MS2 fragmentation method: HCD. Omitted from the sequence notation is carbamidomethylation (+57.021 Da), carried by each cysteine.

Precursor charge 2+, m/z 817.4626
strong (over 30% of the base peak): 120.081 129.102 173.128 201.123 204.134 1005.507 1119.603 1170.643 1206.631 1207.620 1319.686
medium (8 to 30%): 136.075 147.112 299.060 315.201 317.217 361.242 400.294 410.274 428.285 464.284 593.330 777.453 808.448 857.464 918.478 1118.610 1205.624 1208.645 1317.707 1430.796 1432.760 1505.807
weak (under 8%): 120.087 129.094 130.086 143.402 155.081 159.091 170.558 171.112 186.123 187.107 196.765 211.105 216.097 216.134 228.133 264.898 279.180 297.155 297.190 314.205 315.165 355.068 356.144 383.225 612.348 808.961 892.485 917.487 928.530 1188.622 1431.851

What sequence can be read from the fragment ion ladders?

The precursor ion (m/z 817.4626, charge 2+) has a neutral mass of 1632.911 Da.

The y-ion series, read from the C-terminus, with a start of 19.018 (water plus a proton):
y1 147.112: +128.094 = K
y2 204.134: +57.022 = G
y3 317.217: +113.083 = L/I
y4 464.284: +147.067 = F
y5 593.330: +129.046 = E
y7 777.453: +184.123 = perhaps A + L/I (order unknown)
y8 892.485: +115.032 = D
y(n) 1119.603: +227.118 = perhaps L/I + N, or Q + V (order unknown)
y(n) 1206.631: +87.028 = S
y(n) 1505.807: +299.176 = perhaps L/I + W (order unknown)
MH+ exceeds the last y ion by 128.11, corresponding to K

Starting from a proton (1.007), the b series reads from the N-terminus:
b2 216.134: +215.127 = perhaps K + S (order unknown)
b3 315.201: +99.067 = V
b4 428.285: +113.084 = L/I
b(n) 857.464: +429.179 = an unresolved gap
b(n) 1170.643: +313.179 = an unresolved gap
b(n) 1317.707: +147.064 = F
b(n) 1430.796: +113.089 = L/I
(MH+ - H2O) less the final b ion: 185.11 = perhaps G + K (order unknown)

Joining the ladders at b 216.134 and y 1505.807: 87.02 = S

From these steps alone: KSVLS<gap 227.118>D<gap 184.123>EFLGK. I and L are not distinguished.

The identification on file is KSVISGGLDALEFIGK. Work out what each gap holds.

227.118 Da is GGL, whose residues add up to 227.127.
184.123 Da is AL, whose residues add up to 184.121.
Total: 1632.909 Da calculated, 1632.911 Da from the precursor.

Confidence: 99%
Annotation: y12 1206.631, y1-H2O 129.102, y2 204.134, int(IS) 201.123, int(IS-CO) 173.128, y11 1119.603, imm F 120.081, b12 1170.643, y4 464.284, b13 1317.707, b4 428.285, y1 147.112, y15 1505.807, y5 593.330, y3 317.217, a4 400.294, b9 857.464, y7 777.453, precursor-H2O 2+ 808.448, b3 315.201, b14 1430.796, b4-H2O 410.274, y2-NH3 187.107, y12-H2O 1188.622, y8 892.485, y2-H2O 186.123, b2 216.134, int(GGL) 228.133, int(ISGG) 315.165, b3-H2O 297.190, int(GL) 171.112, y1-NH3 130.086